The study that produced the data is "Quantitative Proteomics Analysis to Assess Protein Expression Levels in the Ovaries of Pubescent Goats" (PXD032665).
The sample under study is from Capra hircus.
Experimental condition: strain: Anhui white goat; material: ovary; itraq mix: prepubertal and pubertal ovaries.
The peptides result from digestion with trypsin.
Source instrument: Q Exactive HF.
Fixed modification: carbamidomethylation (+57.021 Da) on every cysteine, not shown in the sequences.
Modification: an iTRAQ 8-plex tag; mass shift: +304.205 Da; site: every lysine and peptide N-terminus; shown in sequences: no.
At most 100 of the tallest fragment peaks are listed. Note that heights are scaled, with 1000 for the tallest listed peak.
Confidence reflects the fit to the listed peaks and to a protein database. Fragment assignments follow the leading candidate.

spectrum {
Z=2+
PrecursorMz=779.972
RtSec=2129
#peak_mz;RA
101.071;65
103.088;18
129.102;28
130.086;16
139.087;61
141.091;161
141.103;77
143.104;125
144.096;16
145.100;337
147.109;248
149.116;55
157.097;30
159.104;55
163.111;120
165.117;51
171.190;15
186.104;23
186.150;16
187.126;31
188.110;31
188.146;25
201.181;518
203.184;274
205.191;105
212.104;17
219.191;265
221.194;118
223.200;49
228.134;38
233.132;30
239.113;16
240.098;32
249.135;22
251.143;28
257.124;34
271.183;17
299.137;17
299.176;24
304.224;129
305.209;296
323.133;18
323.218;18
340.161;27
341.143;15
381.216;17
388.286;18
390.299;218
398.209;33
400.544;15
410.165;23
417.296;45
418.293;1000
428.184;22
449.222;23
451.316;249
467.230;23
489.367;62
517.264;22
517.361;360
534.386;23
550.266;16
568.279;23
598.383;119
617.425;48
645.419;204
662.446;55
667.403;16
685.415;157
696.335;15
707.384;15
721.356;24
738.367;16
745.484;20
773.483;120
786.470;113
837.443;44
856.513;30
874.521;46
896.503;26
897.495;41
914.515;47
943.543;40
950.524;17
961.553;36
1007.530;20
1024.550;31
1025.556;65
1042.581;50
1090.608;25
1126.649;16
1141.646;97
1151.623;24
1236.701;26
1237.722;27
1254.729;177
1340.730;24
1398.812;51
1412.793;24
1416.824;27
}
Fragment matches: [(101.071, "imm(Q)"), (228.134, "int. VQ"), (257.124, "int. QQ"), (305.209, "whole tag"), (390.299, "a1"), (418.293, "b1"), (451.316, "y1"), (489.367, "a2"), (517.361, "b2"), (598.383, "y2"), (617.425, "a3"), (645.419, "b3"), (667.403, "y3-H2O"), (685.415, "y3"), (745.484, "a4"), (773.483, "b4"), (786.470, "y4"), (856.513, "b5-H2O"), (874.521, "b5"), (896.503, "y5-H2O"), (897.495, "y5-NH3"), (914.515, "y5"), (943.543, "b6-H2O"), (961.553, "b6"), (1024.550, "y6-H2O"), (1025.556, "y6-NH3"), (1042.581, "y6"), (1090.608, "b7-H2O"), (1141.646, "y7")]
Best hit: IVQQTSFK - 99%
Calculated mass: 1557.9340 Da; Matched intensity: 47%; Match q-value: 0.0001; Source protein: Sulfotransferase (LOC102183750, A0A452F929); Protein positions: 223-230; Organism: Capra hircus